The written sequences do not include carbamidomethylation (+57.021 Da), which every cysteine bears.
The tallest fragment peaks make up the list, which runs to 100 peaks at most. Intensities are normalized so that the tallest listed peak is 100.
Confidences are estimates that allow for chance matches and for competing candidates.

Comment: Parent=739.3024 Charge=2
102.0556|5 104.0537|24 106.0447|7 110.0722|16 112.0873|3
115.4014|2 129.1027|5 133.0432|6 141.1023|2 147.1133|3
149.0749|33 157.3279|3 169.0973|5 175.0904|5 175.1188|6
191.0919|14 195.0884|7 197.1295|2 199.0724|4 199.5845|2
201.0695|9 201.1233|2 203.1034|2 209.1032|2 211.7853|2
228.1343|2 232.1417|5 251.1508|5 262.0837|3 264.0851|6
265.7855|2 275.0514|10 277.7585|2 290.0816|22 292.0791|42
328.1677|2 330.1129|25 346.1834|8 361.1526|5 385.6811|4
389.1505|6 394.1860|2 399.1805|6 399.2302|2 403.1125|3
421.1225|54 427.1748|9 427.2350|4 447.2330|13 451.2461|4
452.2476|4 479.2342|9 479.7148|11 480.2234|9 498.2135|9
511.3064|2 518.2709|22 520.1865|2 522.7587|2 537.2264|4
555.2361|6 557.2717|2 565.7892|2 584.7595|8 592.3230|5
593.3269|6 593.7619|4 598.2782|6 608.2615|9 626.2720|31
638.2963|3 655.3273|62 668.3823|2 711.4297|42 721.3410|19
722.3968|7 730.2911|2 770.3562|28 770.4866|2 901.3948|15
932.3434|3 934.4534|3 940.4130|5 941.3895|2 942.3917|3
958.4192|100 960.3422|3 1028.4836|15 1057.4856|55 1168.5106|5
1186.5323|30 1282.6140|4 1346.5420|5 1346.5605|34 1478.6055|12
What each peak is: y1 +R (175.1188) | y2 +G (232.1417) | y3 +N (346.1834) | y4 +T (447.2330) | y5 +A (518.2709) | y6 +H (655.3273) | y6²⁺ (328.1677) | y7 +D (770.3562) | y7²⁺ (385.6811) | y8 +M (901.3948) | y9 +G (958.4192) | y9²⁺ (479.7148) | y10 +V (1057.4856) | y11 +E (1186.5323) | y11²⁺ (593.7619) | y12 +C (1346.5605) | b2 +MC (292.0791) | b3 +E (421.1225) | b4 +V (520.1865) | b8 (960.3422) | y6-NH3 (638.2963) | y9-H2O (940.4130) | y9-NH3 (941.3895) | y11-H2O (1168.5106) | y11-H2O²⁺ (584.7595) | b3-H2O (403.1125) | a2 (264.0851) | a8 (932.3434) | prec-H2O²⁺ (730.2911) | HA internal (209.1032) | CE-CO internal (262.0837) | CE internal (290.0816) | CEV internal (389.1505) | imm. E (102.0556) | imm. M (104.0537) | imm. H (110.0722) | imm. R-NH3 (112.0873) | imm. C(cam) (133.0432) | y9-NH3+i (942.3917)
Assignment: MCEVGMDHATNGR [99%]
Molecular formula: C56H92N20O21S3
Share of listed intensity explained: 61%
Bond coverage: 12 of 12
Order taken from the database: none

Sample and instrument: Organism of origin: Streptomyces rimosus subsp. rimosus. Conditions of this sample: material: cells. The peptides result from digestion with trypsin. Instrument | Q Exactive HF. Multiply charged fragments may be listed at their singly charged m/z, since the data were charge-deconvoluted.